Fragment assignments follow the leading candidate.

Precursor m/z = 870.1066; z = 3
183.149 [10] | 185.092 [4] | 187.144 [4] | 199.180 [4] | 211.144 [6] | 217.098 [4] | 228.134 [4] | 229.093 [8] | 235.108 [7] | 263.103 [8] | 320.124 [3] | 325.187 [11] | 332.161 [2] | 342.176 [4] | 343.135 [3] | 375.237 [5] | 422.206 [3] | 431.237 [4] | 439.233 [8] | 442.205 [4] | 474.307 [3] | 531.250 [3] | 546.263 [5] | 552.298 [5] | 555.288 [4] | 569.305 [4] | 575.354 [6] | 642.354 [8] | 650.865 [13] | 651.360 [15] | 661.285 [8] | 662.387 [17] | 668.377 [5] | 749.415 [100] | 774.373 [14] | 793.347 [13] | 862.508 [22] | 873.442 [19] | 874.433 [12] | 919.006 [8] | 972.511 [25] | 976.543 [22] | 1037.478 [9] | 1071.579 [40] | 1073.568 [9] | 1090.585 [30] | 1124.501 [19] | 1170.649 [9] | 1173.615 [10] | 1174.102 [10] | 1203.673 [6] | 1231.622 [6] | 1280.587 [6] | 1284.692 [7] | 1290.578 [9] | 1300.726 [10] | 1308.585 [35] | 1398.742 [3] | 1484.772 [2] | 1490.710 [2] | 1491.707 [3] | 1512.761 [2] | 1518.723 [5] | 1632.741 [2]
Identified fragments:
375.24,y3
474.31,y4
575.35,y5
662.39,y6
749.42,y7
862.51,y8
976.54,y9
1090.59,y10
1203.67,y11
1300.73,y12
650.87,y12++
1173.62,y22++
263.10,b2
320.12,b3
793.35,b7
1037.48,b9
1124.50,b10
1308.59,b12
1518.72,b14
1073.57,y10-NH3
642.35,y12-NH3++
1290.58,b12-H2O
235.11,a2
1280.59,a12
183.15,int(PL-CO)
185.09,int(SP)
211.14,int(PL)
228.13,int(LN)
229.09,int(NN)
325.19,int(PLN)
332.16,int(PFS)
342.18,int(LNN)
439.23,int(PLNN)
Call: FDGSETRPFSPSPLNNISSTVTVR (firm, 99%)
PTMs: none | Theoretical neutral mass: 2607.2929 Da | Explained intensity: 64% | Backbone bonds with an ion: 15 of 23 | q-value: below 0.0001 | Precursor neutral mass: 2607.298 Da | Stretches of unproven order: F1-D2, S4-R7, P8-F9, P11-S12, T22-R24

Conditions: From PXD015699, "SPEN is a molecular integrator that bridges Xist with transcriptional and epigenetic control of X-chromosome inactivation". Organism: Mus musculus. Sample conditions: material: nuclear extract; extract: GFP-trap immunoprecipitate. Proteolysis was carried out with trypsin. The instrument was Q Exactive HF-X, and the fragmentation method was HCD.